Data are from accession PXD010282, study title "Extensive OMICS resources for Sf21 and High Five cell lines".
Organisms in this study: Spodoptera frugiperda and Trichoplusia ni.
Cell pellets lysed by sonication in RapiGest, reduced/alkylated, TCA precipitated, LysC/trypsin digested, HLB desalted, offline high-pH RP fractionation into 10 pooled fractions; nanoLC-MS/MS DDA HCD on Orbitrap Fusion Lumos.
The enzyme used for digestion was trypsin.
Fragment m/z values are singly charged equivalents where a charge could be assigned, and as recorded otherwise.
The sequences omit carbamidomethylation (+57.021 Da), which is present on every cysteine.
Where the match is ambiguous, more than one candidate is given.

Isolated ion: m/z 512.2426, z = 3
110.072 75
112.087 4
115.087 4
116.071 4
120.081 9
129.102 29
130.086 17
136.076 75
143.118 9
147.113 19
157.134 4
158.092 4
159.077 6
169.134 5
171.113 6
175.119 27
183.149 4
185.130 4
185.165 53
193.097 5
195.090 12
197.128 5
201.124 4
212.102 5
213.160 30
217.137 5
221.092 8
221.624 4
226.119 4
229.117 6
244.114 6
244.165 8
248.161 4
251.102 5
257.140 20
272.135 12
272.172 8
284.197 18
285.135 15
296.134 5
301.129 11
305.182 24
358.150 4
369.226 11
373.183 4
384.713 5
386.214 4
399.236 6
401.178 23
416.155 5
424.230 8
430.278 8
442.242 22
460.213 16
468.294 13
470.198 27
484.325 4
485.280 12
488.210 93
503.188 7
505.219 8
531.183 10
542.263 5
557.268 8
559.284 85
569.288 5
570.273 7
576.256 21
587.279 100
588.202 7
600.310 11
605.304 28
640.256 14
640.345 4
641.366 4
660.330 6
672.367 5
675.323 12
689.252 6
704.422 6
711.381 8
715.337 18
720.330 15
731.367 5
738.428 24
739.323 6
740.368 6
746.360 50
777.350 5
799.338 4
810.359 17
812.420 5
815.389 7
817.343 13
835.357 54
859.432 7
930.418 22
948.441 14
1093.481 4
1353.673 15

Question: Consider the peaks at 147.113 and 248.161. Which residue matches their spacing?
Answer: The two peaks differ by 101.048; this matches threonine (T), residue mass 101.048.

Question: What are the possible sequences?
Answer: RDESVIDDYHGTK
P(correct): 99%
Not ruled out: none

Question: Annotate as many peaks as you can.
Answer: 110.072 (imm(H)), 112.087 (imm(R-NH3)), 116.071 (y2-NH3++), 129.102 (y1-H2O+), 130.086 (y1-NH3+), 136.076 (imm(Y)), 147.113 (y1+), 159.077 (GT internal), 185.165 (VI-CO internal), 195.090 (HG internal), 201.124 (ID-CO internal), 213.160 (VI internal), 221.624 (y4++), 229.117 (ID internal), 248.161 (y2+), 272.135 (b2+), 285.135 (b5-H2O++), 296.134 (HGT internal), 301.129 (YH internal), 305.182 (y3+), 358.150 (YHG internal), 373.183 (a3+), 401.178 (b3+), 416.155 (DYH internal), 424.230 (y4-H2O+), 442.242 (y4+), 460.213 (a4+), 470.198 (b4-H2O+), 488.210 (b4+), 531.183 (DDYH internal), 559.284 (a5+), 587.279 (b5+), 605.304 (y5+), 720.330 (y6+), 815.389 (b7+), 817.343 (y7-H2O+), 835.357 (y7+), 930.418 (b8+), 948.441 (y8+), 1093.481 (b9+)